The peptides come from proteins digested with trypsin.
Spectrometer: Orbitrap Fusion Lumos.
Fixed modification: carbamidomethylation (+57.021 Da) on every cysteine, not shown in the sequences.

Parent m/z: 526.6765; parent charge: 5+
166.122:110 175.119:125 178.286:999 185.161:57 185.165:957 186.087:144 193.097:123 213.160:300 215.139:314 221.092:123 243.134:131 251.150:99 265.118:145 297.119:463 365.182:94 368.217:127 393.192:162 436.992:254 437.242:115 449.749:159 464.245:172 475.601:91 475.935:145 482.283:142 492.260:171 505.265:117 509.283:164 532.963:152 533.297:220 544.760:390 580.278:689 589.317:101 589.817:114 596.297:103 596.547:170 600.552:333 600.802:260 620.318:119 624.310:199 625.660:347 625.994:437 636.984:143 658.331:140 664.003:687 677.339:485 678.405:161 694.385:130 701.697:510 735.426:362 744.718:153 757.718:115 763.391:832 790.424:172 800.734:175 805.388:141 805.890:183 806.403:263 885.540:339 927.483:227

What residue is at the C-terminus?
Arginine, i.e. R.

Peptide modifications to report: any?
None.

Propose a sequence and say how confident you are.
  VLEGQIDDRESPLHIHLGQVMSR	0.99

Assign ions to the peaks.
175.12 [y1] | 185.17 [a2] | 213.16 [b2] | 393.19 [y3] | 464.25 [y8++] | 492.26 [y4] | 589.32 [y10++] | 589.82 [y10++ 13C] | 620.32 [y5] | 625.66 [y16+++] | 625.99 [y16+++ 13C] | 664.00 [y17+++] | 677.34 [y6] | 694.39 [y12++] | 701.70 [y18+++] | 763.39 [y20+++] | 790.42 [y7] | 806.40 [y21+++] | 927.48 [y8]

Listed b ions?
b2.